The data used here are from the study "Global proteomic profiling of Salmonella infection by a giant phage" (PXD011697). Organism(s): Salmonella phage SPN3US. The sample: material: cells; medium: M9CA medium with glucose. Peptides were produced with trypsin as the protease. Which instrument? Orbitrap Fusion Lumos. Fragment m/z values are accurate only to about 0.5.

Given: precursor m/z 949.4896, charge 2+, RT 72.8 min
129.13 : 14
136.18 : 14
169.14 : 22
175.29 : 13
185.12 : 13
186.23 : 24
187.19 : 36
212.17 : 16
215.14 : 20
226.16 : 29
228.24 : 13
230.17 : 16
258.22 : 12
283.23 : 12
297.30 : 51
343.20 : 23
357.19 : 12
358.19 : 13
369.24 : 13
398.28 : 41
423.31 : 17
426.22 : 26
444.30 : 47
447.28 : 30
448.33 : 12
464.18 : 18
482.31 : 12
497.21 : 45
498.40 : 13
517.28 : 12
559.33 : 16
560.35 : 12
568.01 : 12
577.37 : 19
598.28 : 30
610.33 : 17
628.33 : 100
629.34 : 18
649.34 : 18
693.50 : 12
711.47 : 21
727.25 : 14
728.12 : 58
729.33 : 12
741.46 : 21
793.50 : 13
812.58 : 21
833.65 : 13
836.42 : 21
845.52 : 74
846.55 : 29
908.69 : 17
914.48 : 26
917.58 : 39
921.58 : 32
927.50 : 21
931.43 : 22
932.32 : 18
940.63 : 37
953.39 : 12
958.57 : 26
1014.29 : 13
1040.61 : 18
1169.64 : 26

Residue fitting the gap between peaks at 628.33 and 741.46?
Taking the difference yields 113.13, in agreement with leucine or isoleucine (L/I), residue mass 113.08.

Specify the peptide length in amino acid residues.
Residue count: 18.

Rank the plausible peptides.
DVQTATIELDALPSPAEK
Confidence: 99%

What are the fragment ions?
129.13 = y1-H2O+; 187.19 = a2+; 215.14 = b2+; 258.22 = y2-H2O+; 343.20 = b3+; 426.22 = b4-H2O+; 444.30 = y4+ or b4+; 497.21 = b5-H2O+; 498.40 = b5-H2O+ isotope; 598.28 = b6-H2O+; 610.33 = y6-H2O+; 628.33 = y6+; 629.34 = y6+ isotope; 711.47 = b7-H2O+; 728.12 = y14++; 741.46 = y7+; 812.58 = y8+; 927.50 = y9+; 940.63 = p-H2O++; 1040.61 = y10+; 1169.64 = y11+

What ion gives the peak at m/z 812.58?
The identity of the m/z 812.58 peak is y8+: the last 8 residues (ALPSPAEK), charge 1+.